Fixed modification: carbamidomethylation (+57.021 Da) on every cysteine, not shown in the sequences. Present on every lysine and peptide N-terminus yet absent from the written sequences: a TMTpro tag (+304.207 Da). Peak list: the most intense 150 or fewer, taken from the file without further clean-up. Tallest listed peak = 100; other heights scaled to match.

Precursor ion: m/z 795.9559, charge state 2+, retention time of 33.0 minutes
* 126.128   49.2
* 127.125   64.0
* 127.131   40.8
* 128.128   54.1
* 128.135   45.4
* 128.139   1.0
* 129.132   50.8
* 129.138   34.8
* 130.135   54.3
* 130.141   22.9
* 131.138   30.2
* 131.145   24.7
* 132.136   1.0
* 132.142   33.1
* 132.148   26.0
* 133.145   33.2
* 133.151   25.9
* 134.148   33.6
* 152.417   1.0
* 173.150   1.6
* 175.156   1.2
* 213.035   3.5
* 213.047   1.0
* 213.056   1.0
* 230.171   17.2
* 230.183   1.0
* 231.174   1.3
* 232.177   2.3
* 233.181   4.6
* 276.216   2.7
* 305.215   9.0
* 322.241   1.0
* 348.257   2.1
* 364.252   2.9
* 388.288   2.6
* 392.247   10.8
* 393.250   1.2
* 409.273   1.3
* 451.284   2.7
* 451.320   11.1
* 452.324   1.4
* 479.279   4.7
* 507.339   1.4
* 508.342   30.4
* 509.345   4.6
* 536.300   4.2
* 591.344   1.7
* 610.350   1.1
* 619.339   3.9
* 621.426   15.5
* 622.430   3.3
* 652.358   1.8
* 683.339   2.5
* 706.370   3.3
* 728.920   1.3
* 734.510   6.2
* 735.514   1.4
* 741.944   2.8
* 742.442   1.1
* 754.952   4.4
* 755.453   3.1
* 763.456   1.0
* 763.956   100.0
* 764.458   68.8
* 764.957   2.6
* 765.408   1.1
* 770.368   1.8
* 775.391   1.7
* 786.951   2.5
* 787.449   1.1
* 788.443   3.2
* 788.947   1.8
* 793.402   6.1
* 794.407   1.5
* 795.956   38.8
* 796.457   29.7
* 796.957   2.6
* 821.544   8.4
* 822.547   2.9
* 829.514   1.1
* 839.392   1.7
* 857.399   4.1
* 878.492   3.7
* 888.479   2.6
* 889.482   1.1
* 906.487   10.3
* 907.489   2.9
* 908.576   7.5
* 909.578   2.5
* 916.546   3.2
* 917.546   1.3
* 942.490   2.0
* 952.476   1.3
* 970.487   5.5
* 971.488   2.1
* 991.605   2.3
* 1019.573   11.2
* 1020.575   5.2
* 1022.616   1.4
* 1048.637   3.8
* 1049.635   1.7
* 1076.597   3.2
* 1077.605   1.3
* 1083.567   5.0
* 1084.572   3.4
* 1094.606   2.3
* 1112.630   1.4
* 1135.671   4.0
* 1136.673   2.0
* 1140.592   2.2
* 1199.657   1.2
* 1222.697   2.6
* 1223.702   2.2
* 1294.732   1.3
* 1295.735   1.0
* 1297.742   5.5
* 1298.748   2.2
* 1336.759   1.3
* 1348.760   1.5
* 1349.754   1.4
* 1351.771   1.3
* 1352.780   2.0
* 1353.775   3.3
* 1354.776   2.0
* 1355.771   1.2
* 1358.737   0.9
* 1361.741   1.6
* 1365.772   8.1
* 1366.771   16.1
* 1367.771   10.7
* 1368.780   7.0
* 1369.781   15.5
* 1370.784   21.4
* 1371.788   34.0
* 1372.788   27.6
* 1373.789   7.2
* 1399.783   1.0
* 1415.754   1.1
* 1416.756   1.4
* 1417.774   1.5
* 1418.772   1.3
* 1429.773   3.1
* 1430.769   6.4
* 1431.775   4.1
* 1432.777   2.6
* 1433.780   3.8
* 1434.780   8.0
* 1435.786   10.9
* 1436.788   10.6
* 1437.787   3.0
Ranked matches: {"SSGM[+15.9949]SSLLGK": "99%"}
PTMs: oxidation on M4 | Calculated monoisotopic mass: 1589.8944 Da | Error: +1.8 ppm | Share of listed intensity explained: 77% | Cleavages seen: 9 of 9 | From protein: Craniofacial development protein 1 (CFDP1, Q9UEE9) | Position in protein: 221-230 | Taxon: Homo sapiens | Measured neutral mass: 1589.897 Da | Residues the ladder does not order: none
Peak annotations: 451.320: y1, 508.342: y2, 621.426: y3, 734.510: y4, 821.544: y5, 908.576: y6, 1112.630: y8, 1199.657: y9, 392.247: b1, 479.279: b2, 536.300: b3, 683.339: b4, 770.368: b5, 857.399: b6, 970.487: b7, 1083.567: b8, 1140.592: b9, 1048.637: y8-CH4SO, 1135.671: y9-CH4SO, 619.339: b4-CH4SO, 706.370: b5-CH4SO, 793.402: b6-CH4SO, 839.392: b6-H2O, 906.487: b7-CH4SO, 952.476: b7-H2O, 1019.573: b8-CH4SO, 1076.597: b9-CH4SO, 364.252: a1, 451.284: a2, 942.490: a7, 763.956: p-CH4SO++, 786.951: p-H2O++, 795.956: p++, 305.215: tag ion, 126.128: reporter, 127.125: reporter, 127.131: reporter, 128.128: reporter, 128.135: reporter, 128.139: reporter, 129.132: reporter, 129.138: reporter, 130.135: reporter, 130.141: reporter, 131.138: reporter, 131.145: reporter, 132.136: reporter, 132.142: reporter, 132.148: reporter, 133.145: reporter, 133.151: reporter, 134.148: reporter, 393.250: b1 M+1, 452.324: y1 M+1, 509.345: y2 M+1, 622.430: y3 M+1, 735.514: y4 M+1, 764.458: p-CH4SO++ M+1, 764.957: p-CH4SO++ M+2, 787.449: p-H2O++ M+1, 794.407: b6-CH4SO M+1, 796.457: p++ M+1, 796.957: p++ M+2, 822.547: y5 M+1, 907.489: b7-CH4SO M+1, 909.578: y6 M+1, 971.488: b7 M+1, 1020.575: b8-CH4SO M+1, 1049.635: y8-CH4SO M+1, 1077.605: b9-CH4SO M+1, 1084.572: b8 M+1, 1136.673: y9-CH4SO M+1

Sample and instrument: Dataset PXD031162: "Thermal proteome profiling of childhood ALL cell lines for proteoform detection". Taxonomy: Homo sapiens. Sample details: material: cells; health: childhood B cell precursor acute lymphoblastic leukemia; extract: soluble protein after heat treatment; fraction: 57. Cleaved with trypsin. The spectra come from Q Exactive HF, and fragmentation was by HCD.